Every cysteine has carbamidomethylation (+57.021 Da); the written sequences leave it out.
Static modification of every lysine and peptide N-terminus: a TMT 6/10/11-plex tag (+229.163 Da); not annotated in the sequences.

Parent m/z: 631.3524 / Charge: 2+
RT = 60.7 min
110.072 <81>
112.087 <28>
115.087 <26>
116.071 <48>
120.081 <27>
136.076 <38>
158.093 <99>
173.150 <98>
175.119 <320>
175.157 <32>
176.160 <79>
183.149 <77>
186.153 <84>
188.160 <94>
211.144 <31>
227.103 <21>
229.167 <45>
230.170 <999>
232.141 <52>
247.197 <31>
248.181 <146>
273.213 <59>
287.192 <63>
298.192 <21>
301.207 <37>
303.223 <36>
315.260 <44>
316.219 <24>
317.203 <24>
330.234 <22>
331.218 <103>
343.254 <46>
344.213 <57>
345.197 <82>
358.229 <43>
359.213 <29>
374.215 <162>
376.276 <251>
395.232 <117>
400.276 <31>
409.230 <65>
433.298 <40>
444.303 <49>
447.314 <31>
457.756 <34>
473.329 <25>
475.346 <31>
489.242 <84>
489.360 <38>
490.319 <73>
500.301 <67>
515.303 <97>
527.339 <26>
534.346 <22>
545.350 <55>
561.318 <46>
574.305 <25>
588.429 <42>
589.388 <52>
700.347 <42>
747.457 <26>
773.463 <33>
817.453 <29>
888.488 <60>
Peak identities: 230.17 cleaved tag, 175.12 y1, 374.22 y3, 331.22 b1, 158.09 y1-NH3, 489.24 y4, 888.49 b6, 545.35 b3, 444.30 b2, 303.22 a1, 773.46 b5, 112.09 R-NH3 immonium, 527.34 b3-H2O
Leading candidate: TITIDDAQR
ID confidence: 98%
Monoisotopic mass: 1260.6877 Da
Share of listed intensity explained: 43%
Bond coverage: 6 of 8
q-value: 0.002
Organism: Emiliania huxleyi
Measured neutral mass: 1260.690 Da
Residues whose order the peaks leave open: I4-D5, A7-Q8

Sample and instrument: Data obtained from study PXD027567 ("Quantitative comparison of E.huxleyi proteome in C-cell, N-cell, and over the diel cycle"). The sample was sourced from Emiliania huxleyi. Proteins were proteolysed with trypsin. Fragmentation was carried out by HCD, with Q Exactive HF as the instrument.